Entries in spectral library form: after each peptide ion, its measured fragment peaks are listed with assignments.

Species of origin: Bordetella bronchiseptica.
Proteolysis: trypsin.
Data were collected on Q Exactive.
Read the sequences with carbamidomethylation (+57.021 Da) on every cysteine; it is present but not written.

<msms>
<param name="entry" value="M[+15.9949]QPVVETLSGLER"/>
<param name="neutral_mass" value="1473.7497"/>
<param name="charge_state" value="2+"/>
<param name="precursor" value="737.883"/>
<mz>101.07 102.06 104.05 104.38 104.38 110.07 112.09 113.07 115.09 116.07 120.05 120.08 129.07 129.10 130.03 130.09 131.08 132.08 133.03 136.08 141.07 143.12 147.11 148.04 151.45 155.08 157.13 158.09 165.07 169.13 171.15 173.09 173.13 175.12 183.15 184.07 185.17 187.07 187.14 195.08 197.13 199.18 201.12 205.10 207.11 212.10 215.14 223.11 228.13 229.12 231.08 240.13 242.05 244.09 248.11 258.09 259.07 269.02 276.10 280.17 281.12 287.14 296.20 309.16 373.15 400.22 417.52 425.24 472.22 474.27 526.29 561.30 563.88 674.38 699.38 739.74 750.53 775.43 886.46 902.17 904.47 970.50 990.51 1003.54 1102.61 1199.67</mz>
<intensity>23 3 2 2 4 12 2 2 2 2 4 11 2 12 3 5 3 2 5 15 2 2 5 3 2 2 2 2 100 25 2 2 3 16 2 4 3 3 2 5 22 4 2 1 2 15 2 2 2 3 3 2 2 2 2 2 10 2 35 2 2 2 7 4 3 2 3 4 3 3 2 9 2 5 3 2 2 18 4 2 22 2 4 25 9 74</intensity>
<assignment>"immonium Q" "immonium E" "immonium M" "" "" "" "immonium R-NH3" "" "" "" "a1" "" "" "" "" "" "" "" "" "" "" "" "" "" "" "" "" "y1-NH3" "" "" "" "" "" "y1" "" "" "" "" "" "" "" "" "" "" "" "b2-CH4SO" "" "" "" "" "" "" "" "" "a2" "b2-H2O" "b2-NH3" "" "b2" "" "" "y2-NH3" "internal PVV" "b3-CH4SO" "b3" "y3-NH3" "" "" "b4" "y4" "internal PVVET" "y5" "" "y6" "" "" "" "y7" "y8-H2O" "" "y8" "" "" "y9" "y10" "y11"</assignment>
</msms>
Match confidence: 99%

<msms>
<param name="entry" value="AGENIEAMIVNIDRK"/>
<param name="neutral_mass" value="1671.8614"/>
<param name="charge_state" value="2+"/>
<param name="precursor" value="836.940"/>
<mz>101.07 102.06 120.08 129.07 129.10 130.09 136.08 141.07 147.11 157.10 175.12 183.11 185.09 186.10 187.07 197.13 199.11 200.14 201.09 201.12 213.09 215.14 226.08 227.07 228.13 230.11 240.10 243.13 244.09 258.11 282.11 283.11 284.16 298.18 300.12 303.21 312.16 314.17 326.17 327.13 339.17 344.16 355.12 357.18 372.15 373.14 374.24 385.21 395.19 413.20 418.24 428.22 440.21 445.17 450.20 457.24 468.21 485.23 503.28 517.27 531.33 569.26 574.22 596.27 597.25 614.28 616.35 618.31 625.28 628.35 645.26 645.37 668.29 685.32 702.28 727.42 729.42 744.44 749.35 801.34 816.36 857.52 860.47 929.43 931.50 947.45 988.56 1042.56 1046.52 1059.60 1061.58 1161.55 1162.54 1170.63 1188.64 1198.63 1258.60 1259.60 1301.73 1415.78</mz>
<intensity>2 9 2 9 5 3 2 3 4 11 6 2 19 2 8 4 2 9 2 5 41 2 5 2 9 2 2 2 13 10 11 3 3 2 100 19 8 2 11 6 2 3 5 4 20 3 5 19 5 12 5 2 14 5 2 10 6 9 5 2 3 3 3 2 4 2 3 3 2 2 2 12 2 2 2 2 3 19 2 3 3 16 3 2 4 24 18 3 5 27 3 2 2 4 37 2 19 26 7 2</intensity>
<assignment>"a2" "immonium E" "" "b2" "y1-H2O" "y1-NH3" "" "" "y1" "" "" "" "" "" "" "" "" "" "" "" "" "" "" "" "" "a3" "b3-H2O" "" "" "b3" "" "" "" "" "" "y2" "" "internal IEA" "" "" "internal ENI-H2O" "a4" "b4-NH3" "internal ENI" "b4" "" "" "" "" "" "y3" "internal NIEA" "" "" "" "a5" "b5-NH3" "b5" "" "" "y4" "" "" "b6-H2O" "b6-NH3" "b6" "" "" "" "y5-NH3" "" "y5" "b7-NH3" "b7" "" "y6-NH3" "" "y6" "" "" "b8" "y7" "" "" "" "" "y8" "y9-NH3" "" "y9" "" "" "" "y10-H2O" "y10" "" "" "" "y11" "y12"</assignment>
</msms>
Match confidence: 99%

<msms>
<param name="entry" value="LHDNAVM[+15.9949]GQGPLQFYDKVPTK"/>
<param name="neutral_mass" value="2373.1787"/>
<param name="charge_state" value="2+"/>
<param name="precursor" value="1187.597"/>
<mz>104.41 104.42 110.07 124.60 129.10 147.11 166.06 175.12 192.69 199.11 205.91 210.81 244.13 248.16 251.15 345.21 366.18 367.17 417.62 444.28 551.26 572.38 650.32 755.11 797.35 982.43 983.46 1048.55 1155.60 2155.89</mz>
<intensity>29 10 13 10 32 20 11 15 8 11 8 11 10 13 31 100 19 10 14 12 34 11 36 9 13 13 11 15 16 14</intensity>
<assignment>"" "" "immonium H" "" "y1-H2O" "y1" "" "" "" "internal PT" "" "" "internal DK" "y2" "b2" "y3" "b3" "" "" "y4" "b5" "y5" "b6" "" "b7" "b9" "" "" "precursor-CH4SO^2" ""</assignment>
</msms>
Match confidence: 99%

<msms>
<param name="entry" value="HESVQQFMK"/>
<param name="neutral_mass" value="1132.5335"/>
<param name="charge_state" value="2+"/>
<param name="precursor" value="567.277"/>
<mz>101.07 102.06 104.05 104.61 110.07 112.09 113.07 115.09 116.07 120.08 127.09 128.11 129.07 129.09 129.10 130.09 136.08 138.06 141.10 143.08 143.12 147.11 155.08 157.10 157.13 158.09 159.08 159.09 165.07 166.06 169.10 169.13 170.09 171.11 173.13 175.12 180.10 181.11 183.11 185.13 187.11 187.14 190.10 197.13 199.11 201.12 205.06 209.10 212.10 215.14 216.10 217.08 217.14 226.12 228.13 234.15 235.12 239.11 244.10 245.13 246.16 257.12 261.13 267.11 278.15 304.16 305.16 318.15 325.19 331.21 375.20 391.20 436.20 444.26 468.27 488.28 506.22 553.74 587.35 605.29 612.35 653.35 669.37 709.33 716.40 717.39 720.32 752.41 766.36 767.38 782.40 788.43 791.36 809.43 821.36 827.43 844.45 873.43 919.43 934.45</mz>
<intensity>27 11 15 7 100 15 5 14 7 54 11 11 8 5 73 25 21 14 7 6 7 31 10 13 7 21 6 16 5 7 9 9 6 6 20 84 48 9 9 9 14 11 5 15 5 15 5 7 7 12 7 5 12 6 7 7 5 12 5 10 11 5 9 19 8 15 21 8 8 10 11 10 7 15 8 10 10 13 11 11 16 21 23 8 9 7 15 6 9 6 15 5 7 31 23 6 16 19 6 18</intensity>
<assignment>"immonium Q" "immonium E" "immonium M" "" "immonium H" "" "" "" "" "immonium F" "" "" "" "" "y1-H2O" "y1-NH3" "" "" "" "" "" "y1" "" "" "" "" "" "" "" "" "" "" "" "" "" "" "" "" "" "" "" "" "" "" "" "" "" "" "" "" "" "" "" "" "" "" "" "a2" "" "" "" "" "y2-NH3" "b2" "y2" "" "" "" "" "" "" "" "" "" "" "" "" "" "" "" "" "" "" "b6" "" "" "" "" "" "" "" "" "" "" "" "" "" "" "" ""</assignment>
</msms>
Match confidence: 99%

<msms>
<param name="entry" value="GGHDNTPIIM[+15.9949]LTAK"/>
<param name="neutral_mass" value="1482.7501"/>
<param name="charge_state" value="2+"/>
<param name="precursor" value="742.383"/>
<mz>101.07 101.11 102.06 104.49 104.49 110.07 112.09 117.36 120.08 129.07 129.10 130.09 134.05 136.08 141.07 143.08 145.10 147.11 157.10 158.09 169.10 169.13 171.08 175.12 183.15 185.13 185.16 186.09 186.12 187.07 191.07 195.09 197.13 200.10 200.14 210.03 210.50 211.14 213.16 218.15 224.11 226.12 234.10 246.18 252.11 253.09 268.17 271.14 319.20 325.19 367.14 370.21 384.14 431.26 440.20 481.18 515.32 554.33 555.81 564.22 579.32 582.23 615.38 687.37 753.36 764.37 772.81 779.34 792.37 838.54 900.49 902.54 939.25 984.58 985.60 986.58</mz>
<intensity>25 5 12 17 12 100 6 5 14 11 71 29 5 26 6 6 8 45 7 9 5 9 5 23 40 7 7 5 14 6 6 9 18 10 8 8 5 26 7 16 10 14 17 10 29 13 6 19 17 26 27 6 16 6 6 10 10 6 9 10 7 10 13 43 6 7 6 7 12 16 8 18 7 54 46 15</intensity>
<assignment>"" "immonium K" "" "" "" "immonium H" "" "" "" "" "y1-H2O" "y1-NH3" "" "" "" "" "" "y1" "" "" "" "" "" "" "" "" "" "" "" "" "" "" "" "" "y2-H2O" "" "" "" "" "y2" "a3" "" "b3-H2O" "" "b3" "" "" "" "y3" "" "b4" "" "" "" "" "b5" "y5-CH4SO" "" "" "b6-H2O" "y5" "b6" "" "" "" "a8" "" "" "b8" "y8-CH4SO" "" "y8" "" "" "" ""</assignment>
</msms>
Match confidence: 99%